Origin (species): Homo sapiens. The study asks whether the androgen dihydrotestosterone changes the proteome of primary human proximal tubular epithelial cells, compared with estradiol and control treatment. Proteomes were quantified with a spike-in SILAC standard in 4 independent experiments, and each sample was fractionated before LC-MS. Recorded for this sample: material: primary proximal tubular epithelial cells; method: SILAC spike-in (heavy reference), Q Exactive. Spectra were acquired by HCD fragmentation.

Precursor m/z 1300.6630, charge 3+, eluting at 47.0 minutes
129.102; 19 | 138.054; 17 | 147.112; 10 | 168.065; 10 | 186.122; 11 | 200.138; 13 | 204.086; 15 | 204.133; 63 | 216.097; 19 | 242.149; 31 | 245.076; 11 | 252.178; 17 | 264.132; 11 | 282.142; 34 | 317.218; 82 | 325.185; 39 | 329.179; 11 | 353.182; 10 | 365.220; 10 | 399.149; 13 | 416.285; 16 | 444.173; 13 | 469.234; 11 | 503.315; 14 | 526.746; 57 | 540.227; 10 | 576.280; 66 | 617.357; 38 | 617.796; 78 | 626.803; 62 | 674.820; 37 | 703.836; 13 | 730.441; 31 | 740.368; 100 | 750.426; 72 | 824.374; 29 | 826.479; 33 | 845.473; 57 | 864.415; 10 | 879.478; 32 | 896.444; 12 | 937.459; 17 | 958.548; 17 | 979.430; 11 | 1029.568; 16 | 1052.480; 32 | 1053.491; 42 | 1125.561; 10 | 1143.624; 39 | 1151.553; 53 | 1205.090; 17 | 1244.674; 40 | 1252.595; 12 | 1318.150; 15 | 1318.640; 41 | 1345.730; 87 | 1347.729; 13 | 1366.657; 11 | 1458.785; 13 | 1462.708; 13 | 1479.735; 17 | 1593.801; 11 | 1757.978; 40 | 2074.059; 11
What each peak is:
129.102 y1-H2O+
147.112 y1+
186.122 y2-H2O+
204.133 y2+
317.218 y3+
329.179 int TNI
399.149 int PDAD
416.285 y4+
444.173 int QADE
503.315 y5+
617.357 y6+
730.441 y7+
845.473 y8+
879.478 y17++
958.548 y9+
1143.624 y11+
1244.674 y12+
1345.730 y13+
1458.785 y14+
1757.978 y17+
Sequences that fit:
1. [+43.0058]-M[+15.9949]IQTPDADLDVTNIIQADEPTTLTTNALDLNSVLGK [probable]
Modified residues: carbamylation on the N-terminus and oxidation on M1 | Molecular formula: C165H275N43O63S | Monoisotopic mass: 3898.9358 Da | Precursor error: +8.1 ppm | Intensity explained: 36% | Bond coverage: 14 of 35 | Protein: Aminoacyl tRNA synthase complex-interacting multifunctional protein 2 (AIMP2, Q13155) | Residues: 79-114 | Species: Homo sapiens | Residues the ladder does not order: M1-E19, P20-T22, N26-A27